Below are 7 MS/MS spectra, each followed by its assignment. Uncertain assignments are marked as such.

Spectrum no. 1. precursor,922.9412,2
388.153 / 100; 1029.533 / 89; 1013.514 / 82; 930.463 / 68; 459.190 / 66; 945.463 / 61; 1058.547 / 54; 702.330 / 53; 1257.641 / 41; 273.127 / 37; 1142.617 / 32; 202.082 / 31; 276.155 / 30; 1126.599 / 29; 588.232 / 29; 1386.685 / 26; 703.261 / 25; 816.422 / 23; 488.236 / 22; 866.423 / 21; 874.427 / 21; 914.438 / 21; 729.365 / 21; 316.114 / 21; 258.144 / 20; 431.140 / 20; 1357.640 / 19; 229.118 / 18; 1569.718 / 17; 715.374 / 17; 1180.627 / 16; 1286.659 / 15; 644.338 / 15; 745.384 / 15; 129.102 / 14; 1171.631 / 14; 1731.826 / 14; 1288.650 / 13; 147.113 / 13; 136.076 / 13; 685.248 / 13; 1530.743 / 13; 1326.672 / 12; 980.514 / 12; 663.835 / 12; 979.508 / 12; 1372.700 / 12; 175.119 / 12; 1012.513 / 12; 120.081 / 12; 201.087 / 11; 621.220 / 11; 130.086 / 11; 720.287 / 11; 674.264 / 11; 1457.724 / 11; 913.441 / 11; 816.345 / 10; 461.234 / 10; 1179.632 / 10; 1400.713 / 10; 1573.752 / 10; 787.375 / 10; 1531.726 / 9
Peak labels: y1 +K = 147.11, y2 +E = 276.16, y4 +PD = 488.24, y5 +R = 644.34, y6 +A = 715.37, y7 +T = 816.42, y8 +N = 930.46, y9 +V = 1029.53, y10 +I = 1142.62, y11 +D = 1257.64, y12 +E = 1386.69, y13 +A = 1457.72, y13++ = 729.37, b2 +[Formyl]-ML = 273.13, b3 +D = 388.15, b4 +A = 459.19, b5 +E = 588.23, b6 +D = 703.26, b7 +I = 816.35, b12 = 1357.64, b14 +PD = 1569.72, y1-H2O = 129.10, y1-NH3 = 130.09, y2-H2O = 258.14, y8-NH3 = 913.44, y9-NH3 = 1012.51, b6-H2O = 685.25, internal-AE = 201.09, internal-LD = 229.12, internal-DAE = 316.11, internal-DAED = 431.14
Candidate: [Formyl]-MLDAEDIVNTARPDEK
P(correct): 85%
Lower-ranked matches: something else 15%
Explained intensity: 57%
Cleavages seen: 13 of 15
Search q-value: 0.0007
Precursor neutral mass: 1843.868 Da

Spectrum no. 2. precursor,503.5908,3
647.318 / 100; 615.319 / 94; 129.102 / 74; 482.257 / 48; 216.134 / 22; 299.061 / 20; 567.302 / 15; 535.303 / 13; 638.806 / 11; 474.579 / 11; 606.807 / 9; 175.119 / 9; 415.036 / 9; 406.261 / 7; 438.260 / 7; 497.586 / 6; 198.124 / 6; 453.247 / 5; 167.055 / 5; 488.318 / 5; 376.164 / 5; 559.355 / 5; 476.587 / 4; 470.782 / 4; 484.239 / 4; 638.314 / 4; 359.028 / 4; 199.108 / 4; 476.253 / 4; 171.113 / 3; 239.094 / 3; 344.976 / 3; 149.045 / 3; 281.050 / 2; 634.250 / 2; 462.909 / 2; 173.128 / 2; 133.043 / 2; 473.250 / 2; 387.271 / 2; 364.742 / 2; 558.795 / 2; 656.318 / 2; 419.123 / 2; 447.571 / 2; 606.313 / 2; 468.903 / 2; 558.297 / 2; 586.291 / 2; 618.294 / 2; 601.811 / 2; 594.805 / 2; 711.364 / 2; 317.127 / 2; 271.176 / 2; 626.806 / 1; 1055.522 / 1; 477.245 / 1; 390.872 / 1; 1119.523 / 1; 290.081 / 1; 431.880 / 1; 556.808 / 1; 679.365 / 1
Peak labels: y1 +R = 175.12, y3 +VI = 387.27, y4 +T = 488.32, y5 +A = 559.36, y7++ +MK[Carbamidomethyl] = 438.26, y9++ +EE = 567.30, y10++ +C[Carbamidomethyl] = 647.32, y10+++ = 431.88, y11++ +K = 711.36, y11+++ = 474.58, b2 +SK = 216.13, b3 +C[Carbamidomethyl] = 376.16, b5 +EE = 634.25, y2-NH3 = 271.18, y9-H2O++ = 558.30, y9-NH3++ = 558.80, y10-H2O++ = 638.31, y10-NH3++ = 638.81, b2-H2O = 198.12, b2-NH3 = 199.11, precursor-H2O+++ = 497.59, internal-C[Carbamidomethyl]EE = 419.12, imm C(cam) = 133.04
Candidate: SKC[Carbamidomethyl]EEMK[Carbamidomethyl]ATVIR
P(correct): 45%
Lower-ranked matches: SKC[Carbamidomethyl]EEM[Carbamidomethyl]KATVIR 25%; something else 30%
Localization is not certain.
Precursor neutral mass: 1507.751 Da

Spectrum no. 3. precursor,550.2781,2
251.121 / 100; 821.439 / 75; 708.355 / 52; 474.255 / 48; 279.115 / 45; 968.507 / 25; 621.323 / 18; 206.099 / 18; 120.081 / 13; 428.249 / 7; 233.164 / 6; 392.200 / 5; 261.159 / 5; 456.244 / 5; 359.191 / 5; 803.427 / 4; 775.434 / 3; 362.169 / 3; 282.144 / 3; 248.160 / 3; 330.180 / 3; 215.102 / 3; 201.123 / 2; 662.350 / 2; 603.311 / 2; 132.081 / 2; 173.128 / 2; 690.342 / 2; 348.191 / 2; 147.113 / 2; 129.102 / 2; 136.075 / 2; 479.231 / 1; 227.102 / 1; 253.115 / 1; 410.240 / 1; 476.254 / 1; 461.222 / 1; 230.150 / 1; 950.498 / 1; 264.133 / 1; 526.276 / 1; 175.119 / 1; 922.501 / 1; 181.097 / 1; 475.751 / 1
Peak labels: y1 +K = 147.11, y2 +T = 248.16, y4 +PT[Formyl] = 474.26, y5 +F = 621.32, y6 +S = 708.36, y7 +L = 821.44, y8 +F = 968.51, b2 +MF = 279.12, b3 +L = 392.20, b4 +S = 479.23, y1-H2O = 129.10, y2-H2O = 230.15, y3-H2O = 359.19, y4-H2O = 456.24, y5-H2O = 603.31, y6-H2O = 690.34, y7-H2O = 803.43, y8-H2O = 950.50, y8-H2O++ = 475.75, b4-H2O = 461.22, a2 = 251.12, internal-LS-CO = 173.13, internal-LS = 201.12, internal-PT[Formyl] = 227.10, internal-FL-CO = 233.16, internal-FL = 261.16, internal-FLS-H2O = 330.18, internal-FLS = 348.19, imm F = 120.08
Candidate: MFLSFPT[Formyl]TK
P(correct): 90%
Explained intensity: 89%
Cleavages seen: 7 of 8
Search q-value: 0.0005
Precursor neutral mass: 1098.542 Da

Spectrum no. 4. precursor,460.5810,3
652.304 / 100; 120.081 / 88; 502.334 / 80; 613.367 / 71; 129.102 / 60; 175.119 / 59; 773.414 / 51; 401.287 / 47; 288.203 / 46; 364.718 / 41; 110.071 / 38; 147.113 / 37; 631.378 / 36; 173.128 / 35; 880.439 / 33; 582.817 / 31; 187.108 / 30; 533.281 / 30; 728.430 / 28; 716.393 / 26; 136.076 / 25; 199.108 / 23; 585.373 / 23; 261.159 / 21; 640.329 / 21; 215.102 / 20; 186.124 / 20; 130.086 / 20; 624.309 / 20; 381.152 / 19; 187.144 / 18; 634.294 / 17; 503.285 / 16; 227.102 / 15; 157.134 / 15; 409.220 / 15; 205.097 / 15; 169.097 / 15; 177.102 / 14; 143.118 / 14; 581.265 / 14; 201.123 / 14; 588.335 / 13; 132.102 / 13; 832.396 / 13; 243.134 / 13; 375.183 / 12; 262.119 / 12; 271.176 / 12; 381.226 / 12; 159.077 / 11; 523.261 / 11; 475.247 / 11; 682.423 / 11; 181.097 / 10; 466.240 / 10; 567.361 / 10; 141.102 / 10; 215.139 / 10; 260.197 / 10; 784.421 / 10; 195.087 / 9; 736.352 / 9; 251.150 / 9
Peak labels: y1 +R = 175.12, y2 +I = 288.20, y3 +I = 401.29, y4 +T = 502.33, y5 +T[Formyl] = 631.38, y6 +P = 728.43, y6++ = 364.72, b2 +AS = 159.08, b4 +LH = 409.22, b5 +G = 466.24, b6 +G = 523.26, b7 +E = 652.30, b8++ +P = 375.18, y2-NH3 = 271.18, y5-H2O = 613.37, b7-H2O = 634.29, a4 = 381.23, a7 = 624.31, internal-HGGE = 381.15, imm H = 110.07
Candidate: ASLHGGEPT[Formyl]TIIR
P(correct): 85%
Lower-ranked matches: something else 15%
Explained intensity: 43%
Cleavages seen: 10 of 12
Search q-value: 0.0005
Precursor neutral mass: 1378.721 Da

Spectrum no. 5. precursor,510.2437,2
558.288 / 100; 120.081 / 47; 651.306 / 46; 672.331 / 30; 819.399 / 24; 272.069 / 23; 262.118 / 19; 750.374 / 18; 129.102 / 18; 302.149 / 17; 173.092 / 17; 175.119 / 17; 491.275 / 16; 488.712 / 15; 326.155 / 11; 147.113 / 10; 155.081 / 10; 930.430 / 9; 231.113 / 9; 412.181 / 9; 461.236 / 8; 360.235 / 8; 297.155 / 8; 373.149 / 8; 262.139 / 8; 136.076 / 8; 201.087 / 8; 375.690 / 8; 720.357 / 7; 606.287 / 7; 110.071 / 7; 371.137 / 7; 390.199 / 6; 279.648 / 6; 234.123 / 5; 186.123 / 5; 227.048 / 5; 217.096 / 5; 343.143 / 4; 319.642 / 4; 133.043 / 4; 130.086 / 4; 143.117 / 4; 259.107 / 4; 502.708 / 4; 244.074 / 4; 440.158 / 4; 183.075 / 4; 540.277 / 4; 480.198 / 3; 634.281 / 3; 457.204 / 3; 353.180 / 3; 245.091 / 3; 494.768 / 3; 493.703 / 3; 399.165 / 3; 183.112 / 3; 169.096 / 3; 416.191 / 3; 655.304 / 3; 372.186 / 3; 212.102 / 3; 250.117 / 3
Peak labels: y1 +K = 147.11, y2 +D = 262.14, y3 +Q = 390.20, y4 +A = 461.24, y5 +P = 558.29, y5++ = 279.65, y6 +N = 672.33, y7 +F = 819.40, b2 +AT[Formyl] = 201.09, y1-H2O = 129.10, y1-NH3 = 130.09, y3-H2O = 372.19, y5-H2O = 540.28, y6-NH3 = 655.30, y8-H2O = 930.43, b2-H2O = 183.08, a2 = 173.09, internal-PA = 169.10, internal-NP = 212.10, internal-FN-CO = 234.12, internal-FN = 262.12, internal-PAQ = 297.16, internal-PAQD = 412.18, imm F = 120.08
Candidate: AT[Formyl]FNPAQDK
P(correct): 50%
Lower-ranked matches: [Formyl]-ATFNPAQDK 35%
Localization is not certain.
Precursor neutral mass: 1018.473 Da

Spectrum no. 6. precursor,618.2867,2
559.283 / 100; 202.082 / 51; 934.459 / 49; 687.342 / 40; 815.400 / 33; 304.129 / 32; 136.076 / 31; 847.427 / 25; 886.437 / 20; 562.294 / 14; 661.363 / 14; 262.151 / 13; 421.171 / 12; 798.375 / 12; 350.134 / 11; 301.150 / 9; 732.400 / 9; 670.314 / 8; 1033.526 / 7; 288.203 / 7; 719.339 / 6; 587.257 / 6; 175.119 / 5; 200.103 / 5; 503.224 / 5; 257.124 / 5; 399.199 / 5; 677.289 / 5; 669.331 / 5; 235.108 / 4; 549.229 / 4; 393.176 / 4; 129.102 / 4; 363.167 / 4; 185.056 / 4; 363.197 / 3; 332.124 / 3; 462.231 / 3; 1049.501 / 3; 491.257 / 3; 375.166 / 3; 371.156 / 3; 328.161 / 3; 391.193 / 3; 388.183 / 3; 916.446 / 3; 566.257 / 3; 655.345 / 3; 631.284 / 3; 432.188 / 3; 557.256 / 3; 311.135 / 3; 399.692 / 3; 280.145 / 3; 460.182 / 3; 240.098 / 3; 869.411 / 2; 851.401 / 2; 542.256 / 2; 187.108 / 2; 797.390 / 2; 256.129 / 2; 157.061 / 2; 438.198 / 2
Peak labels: y1 +R = 175.12, y2 +S = 262.15, y3 +E = 391.19, y4 +A = 462.23, y5 +P = 559.28, y5++ = 280.15, y6 +Q = 687.34, y7 +Q = 815.40, y8 +A = 886.44, y9 +Y = 1049.50, b3 +[Formyl]-ASY = 350.13, b4 +A = 421.17, b5 +Q = 549.23, b6 +Q = 677.29, y5-NH3 = 542.26, y6-H2O = 669.33, y6-NH3 = 670.31, y7-H2O = 797.39, y7-NH3 = 798.38, y7-H2O++ = 399.20, y7-NH3++ = 399.69, y8-NH3 = 869.41, b3-H2O = 332.12, a4 = 393.18, internal-AQ = 200.10, internal-YA = 235.11, internal-QQ = 257.12, internal-AQQ = 328.16, internal-YAQ = 363.17, imm Y = 136.08
Candidate: [Formyl]-ASYAQQPAESR
P(correct): 65%
Lower-ranked matches: AS[Formyl]YAQQPAESR 25%
Localization is not certain.
Precursor neutral mass: 1234.559 Da

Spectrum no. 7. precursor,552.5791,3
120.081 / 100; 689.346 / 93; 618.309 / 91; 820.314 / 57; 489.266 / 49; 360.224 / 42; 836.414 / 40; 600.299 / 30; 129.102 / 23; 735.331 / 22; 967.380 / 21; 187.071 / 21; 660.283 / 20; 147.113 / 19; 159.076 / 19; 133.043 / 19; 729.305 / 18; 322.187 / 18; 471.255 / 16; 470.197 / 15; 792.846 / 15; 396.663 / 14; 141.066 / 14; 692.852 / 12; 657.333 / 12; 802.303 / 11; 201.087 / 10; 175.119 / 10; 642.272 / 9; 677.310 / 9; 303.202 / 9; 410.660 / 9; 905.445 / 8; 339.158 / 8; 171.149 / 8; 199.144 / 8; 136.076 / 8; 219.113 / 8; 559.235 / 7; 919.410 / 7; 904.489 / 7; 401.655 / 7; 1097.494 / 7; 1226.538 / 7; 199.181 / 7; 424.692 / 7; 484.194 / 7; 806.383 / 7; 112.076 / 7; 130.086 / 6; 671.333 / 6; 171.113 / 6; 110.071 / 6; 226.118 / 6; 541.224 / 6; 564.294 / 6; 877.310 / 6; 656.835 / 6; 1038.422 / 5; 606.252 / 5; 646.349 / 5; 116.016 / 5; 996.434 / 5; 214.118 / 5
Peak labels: y1 +K = 147.11, y2 +K[Formyl] = 303.20, y3 +G = 360.22, y4 +E = 489.27, y5 +E = 618.31, y6 +A = 689.35, y7 +F = 836.41, y9 +TC[Carbamidomethyl] = 1097.49, y10 +E = 1226.54, y12++ +DK = 735.33, y13++ +D = 792.85, b2 +AD = 187.07, b5 +DKE = 559.24, b6 +T = 660.28, b7 +C[Carbamidomethyl] = 820.31, b7++ = 410.66, b8 +F = 967.38, b8++ = 484.19, b9 +A = 1038.42, y1-H2O = 129.10, y1-NH3 = 130.09, y4-H2O = 471.26, y5-H2O = 600.30, y6-H2O = 671.33, b5-H2O = 541.22, b6-H2O = 642.27, b7-H2O = 802.30, b7-H2O++ = 401.66, a2 = 159.08, internal-AE = 201.09, internal-GK[Formyl] = 214.12, internal-FA = 219.11, imm F = 120.08, imm C(cam) = 133.04
Candidate: ADDKETC[Carbamidomethyl]FAEEGK[Formyl]K
P(correct): 90%
Explained intensity: 76%
Cleavages seen: 12 of 13
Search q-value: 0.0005
Precursor neutral mass: 1654.715 Da

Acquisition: Species: Homo sapiens. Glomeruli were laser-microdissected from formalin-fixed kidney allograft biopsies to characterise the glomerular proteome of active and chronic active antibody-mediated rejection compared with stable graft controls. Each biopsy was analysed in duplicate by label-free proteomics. Protease for the digest: trypsin. Note that the instrument was Orbitrap Fusion Lumos.